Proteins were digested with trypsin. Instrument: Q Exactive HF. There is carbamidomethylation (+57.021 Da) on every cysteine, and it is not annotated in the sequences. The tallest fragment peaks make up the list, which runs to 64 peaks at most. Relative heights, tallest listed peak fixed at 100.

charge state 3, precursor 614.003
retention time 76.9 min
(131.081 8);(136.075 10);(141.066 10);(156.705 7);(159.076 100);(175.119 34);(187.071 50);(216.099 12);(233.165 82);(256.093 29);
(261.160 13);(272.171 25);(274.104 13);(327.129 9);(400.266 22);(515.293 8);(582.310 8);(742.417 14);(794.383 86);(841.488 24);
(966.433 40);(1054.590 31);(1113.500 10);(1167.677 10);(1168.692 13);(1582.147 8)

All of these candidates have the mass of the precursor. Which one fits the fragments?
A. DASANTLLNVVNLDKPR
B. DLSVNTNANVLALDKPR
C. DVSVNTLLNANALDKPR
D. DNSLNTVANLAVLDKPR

Candidate A. Compare the matched b and y ions: 10 for A, 4 for B, 4 for C and 4 for D.

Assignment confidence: 0.99
Explained peaks:
a2	159.076
y1	175.119
b2	187.071
int. NT	216.099
b3-H2O	256.093
y2	272.171
b3	274.104
b4-H2O	327.129
y3	400.266
y4	515.293
y6	742.417
y7	841.488
y9	1054.590
y10	1167.677